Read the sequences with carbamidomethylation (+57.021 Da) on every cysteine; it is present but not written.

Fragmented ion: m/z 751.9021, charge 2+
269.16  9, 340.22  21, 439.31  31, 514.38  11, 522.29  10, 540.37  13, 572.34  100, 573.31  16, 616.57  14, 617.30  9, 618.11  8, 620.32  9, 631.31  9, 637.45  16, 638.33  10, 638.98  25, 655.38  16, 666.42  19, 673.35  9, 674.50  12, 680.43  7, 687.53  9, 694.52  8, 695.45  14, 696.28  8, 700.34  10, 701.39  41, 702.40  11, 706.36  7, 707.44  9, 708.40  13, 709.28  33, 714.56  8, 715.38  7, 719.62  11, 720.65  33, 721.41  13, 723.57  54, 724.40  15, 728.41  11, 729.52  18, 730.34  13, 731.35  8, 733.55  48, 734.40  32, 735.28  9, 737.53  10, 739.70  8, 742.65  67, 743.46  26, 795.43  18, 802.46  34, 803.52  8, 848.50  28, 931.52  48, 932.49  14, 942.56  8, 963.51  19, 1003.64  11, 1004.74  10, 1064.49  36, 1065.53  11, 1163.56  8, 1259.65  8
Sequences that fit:
1. [Acetyl]-ILAVTDFEPTQAR, 85%
Modifications: acetylation on the N-terminus
Molecular formula: C67H107N17O22
Precursor error: +8.0 ppm
Share of listed intensity explained: 48%
Bonds covered: 8 of 12
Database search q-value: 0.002
Assigned peaks: b2 (269.16), b3 (340.22), b4 (439.31), b5-H2O (522.29), b5 (540.37), y5 (572.34), y5 iso1 (573.31), b6-H2O (637.45), b6 (655.38), y12^2+ (674.50), y6 (701.39), y6 iso1 (702.40), prec-H2O^2+ (742.65), b7 (802.46), b7 iso1 (803.52), y7 (848.50), b8 (931.52), b8 iso1 (932.49), y8 (963.51), y9 (1064.49), y9 iso1 (1065.53), y10 (1163.56)

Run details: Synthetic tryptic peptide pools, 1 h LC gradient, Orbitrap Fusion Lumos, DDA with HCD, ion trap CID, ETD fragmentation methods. Sample details: run type: standard; material: synthetic tryptic peptide pool. How were the ions fragmented? By CID. Fragments were measured at unit resolution, so match them within 0.5 m/z. Sample: chemically synthesised peptides.